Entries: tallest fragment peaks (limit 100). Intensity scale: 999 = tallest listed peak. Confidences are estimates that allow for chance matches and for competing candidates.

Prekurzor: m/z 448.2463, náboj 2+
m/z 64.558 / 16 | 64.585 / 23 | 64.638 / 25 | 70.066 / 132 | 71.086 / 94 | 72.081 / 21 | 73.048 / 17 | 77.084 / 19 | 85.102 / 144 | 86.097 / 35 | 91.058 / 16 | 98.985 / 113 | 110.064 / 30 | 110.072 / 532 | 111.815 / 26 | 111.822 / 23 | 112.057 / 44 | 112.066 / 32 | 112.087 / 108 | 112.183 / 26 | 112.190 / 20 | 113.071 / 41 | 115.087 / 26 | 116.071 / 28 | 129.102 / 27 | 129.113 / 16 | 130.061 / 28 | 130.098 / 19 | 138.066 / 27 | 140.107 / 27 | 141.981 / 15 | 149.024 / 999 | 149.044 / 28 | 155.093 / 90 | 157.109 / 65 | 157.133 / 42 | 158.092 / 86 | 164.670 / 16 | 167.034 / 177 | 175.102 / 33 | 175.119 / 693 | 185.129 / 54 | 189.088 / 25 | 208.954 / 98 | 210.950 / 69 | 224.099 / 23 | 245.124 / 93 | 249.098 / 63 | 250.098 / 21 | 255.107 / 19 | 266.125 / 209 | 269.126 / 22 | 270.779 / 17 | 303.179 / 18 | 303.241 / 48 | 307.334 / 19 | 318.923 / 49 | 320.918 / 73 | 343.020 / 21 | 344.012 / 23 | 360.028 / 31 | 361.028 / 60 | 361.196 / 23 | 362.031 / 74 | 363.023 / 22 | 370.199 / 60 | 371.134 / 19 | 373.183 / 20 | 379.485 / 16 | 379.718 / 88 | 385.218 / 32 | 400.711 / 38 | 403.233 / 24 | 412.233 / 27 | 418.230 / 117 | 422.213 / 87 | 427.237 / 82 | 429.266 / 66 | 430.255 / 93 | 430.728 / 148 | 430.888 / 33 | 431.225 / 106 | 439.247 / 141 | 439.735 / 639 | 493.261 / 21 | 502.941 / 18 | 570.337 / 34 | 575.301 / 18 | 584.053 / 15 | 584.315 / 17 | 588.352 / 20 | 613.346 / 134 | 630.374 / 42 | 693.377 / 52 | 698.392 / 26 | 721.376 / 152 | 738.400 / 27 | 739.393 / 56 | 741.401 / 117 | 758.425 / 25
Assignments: y1 +R (175.119); y3 +VE (403.233); y5 +AR (630.374); y6 +Q (758.425); y6 2+ (379.718); b2 +HQ (266.125); b4 +AR (493.261); b6 +VE (721.376); b6 2+ (361.196); y1-H2O (157.109); y1-NH3 (158.092); y3-H2O (385.218); y5-NH3 (613.346); y6-NH3 (741.401); b2-NH3 (249.098); b5-NH3 (575.301); a6 (693.377); precursor-H2O 2+ (439.247); precursor-NH3 2+ (439.735); Imm-V (72.081); Imm-H (110.072); Imm-R-NH3 (112.087); Imm-R (129.113)
Plausible peptides: {"HQARVER": "60%", "anything else": "40%"}
Precursor neutral mass: 894.478 Da

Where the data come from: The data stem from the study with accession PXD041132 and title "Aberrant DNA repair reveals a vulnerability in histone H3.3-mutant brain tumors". organism=Homo sapiens. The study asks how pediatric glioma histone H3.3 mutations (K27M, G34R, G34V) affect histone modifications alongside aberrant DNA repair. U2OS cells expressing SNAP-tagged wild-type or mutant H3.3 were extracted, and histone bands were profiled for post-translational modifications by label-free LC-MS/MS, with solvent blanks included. Recorded for this sample: strain: U2OS; material: cells (histone gel bands from total extract). Cleaved with trypsin. Mass spectrometer Q Exactive HF, fragmentation HCD.